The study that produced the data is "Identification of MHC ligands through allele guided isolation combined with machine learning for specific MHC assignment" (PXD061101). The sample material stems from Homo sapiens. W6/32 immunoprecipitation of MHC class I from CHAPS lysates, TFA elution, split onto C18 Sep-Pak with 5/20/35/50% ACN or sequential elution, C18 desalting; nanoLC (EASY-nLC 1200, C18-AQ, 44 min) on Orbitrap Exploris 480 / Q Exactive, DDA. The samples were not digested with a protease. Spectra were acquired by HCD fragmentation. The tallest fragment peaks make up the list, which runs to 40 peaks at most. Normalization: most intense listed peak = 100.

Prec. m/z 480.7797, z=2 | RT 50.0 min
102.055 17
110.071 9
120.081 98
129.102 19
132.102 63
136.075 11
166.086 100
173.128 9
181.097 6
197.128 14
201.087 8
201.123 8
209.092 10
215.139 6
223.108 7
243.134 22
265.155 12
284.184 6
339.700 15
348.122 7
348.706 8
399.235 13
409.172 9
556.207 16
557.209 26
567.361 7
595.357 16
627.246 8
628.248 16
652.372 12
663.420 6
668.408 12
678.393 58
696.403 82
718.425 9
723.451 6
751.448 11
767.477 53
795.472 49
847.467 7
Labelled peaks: 102.055 immonium E | 120.081 immonium F | 166.086 y1 | 173.128 internal VT-CO | 197.128 internal PV | 201.123 internal VT | 215.139 a2 | 243.134 b2 | 265.155 y2 | 339.700 b6-H2O^2+ | 348.706 b6^2+ | 399.235 b3 | 567.361 a5 | 595.357 b5 | 668.408 a6 | 678.393 b6-H2O | 696.403 b6 | 718.425 y6 | 767.477 a7 | 795.472 b7 | 847.467 y7
ID: IERPVTVF, probability 0.99
Modifications: none
Elemental formula: C45H73N11O12
Share of listed intensity explained: 71%
Bonds covered: 6 of 7
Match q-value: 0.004
From protein: Nuclear factor NF-kappa-B p100 subunit (NFKB2, Q00653)
Species: Homo sapiens